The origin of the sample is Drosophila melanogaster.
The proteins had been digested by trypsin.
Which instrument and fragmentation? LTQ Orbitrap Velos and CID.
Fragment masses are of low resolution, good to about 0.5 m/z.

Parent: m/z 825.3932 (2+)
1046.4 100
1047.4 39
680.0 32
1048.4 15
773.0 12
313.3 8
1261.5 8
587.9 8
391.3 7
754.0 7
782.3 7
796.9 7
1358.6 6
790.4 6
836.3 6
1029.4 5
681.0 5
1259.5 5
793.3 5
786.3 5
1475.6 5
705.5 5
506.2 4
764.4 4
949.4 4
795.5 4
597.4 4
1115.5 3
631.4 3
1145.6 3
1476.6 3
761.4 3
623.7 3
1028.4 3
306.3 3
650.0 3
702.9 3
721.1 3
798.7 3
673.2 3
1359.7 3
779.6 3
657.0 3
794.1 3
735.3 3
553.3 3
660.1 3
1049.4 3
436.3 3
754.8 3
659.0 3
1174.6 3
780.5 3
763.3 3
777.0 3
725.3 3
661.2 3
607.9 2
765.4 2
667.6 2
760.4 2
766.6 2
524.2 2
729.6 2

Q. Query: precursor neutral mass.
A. 1648.772 Da, from (m/z − 1.00728) × 2.

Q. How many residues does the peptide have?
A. Residues: 15.

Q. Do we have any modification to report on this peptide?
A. None to report.

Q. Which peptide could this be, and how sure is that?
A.
1) SGFPSKPITNDDTDR (confidence 99%)

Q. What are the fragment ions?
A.
  391.3 y3
  506.2 y4
  587.9 y10^2
  680.0 y12^2
  735.3 y6
  773.0 y14-H2O^2
  836.3 y7
  949.4 y8
  1028.4 y9-H2O
  1046.4 y9
  1047.4 y9 isotope
  1174.6 y10
  1259.5 b12
  1261.5 y11
  1358.6 y12
  1359.7 y12 isotope
  1475.6 b14
  1476.6 b14 isotope

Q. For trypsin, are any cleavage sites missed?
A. Zero.

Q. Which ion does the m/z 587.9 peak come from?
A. Peak m/z 587.9 -> y10^2: the last 10 residues (KPITNDDTDR), charge 2+.

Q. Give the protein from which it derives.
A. Coatomer subunit beta (betaCOP, P45437), residues 610 to 624.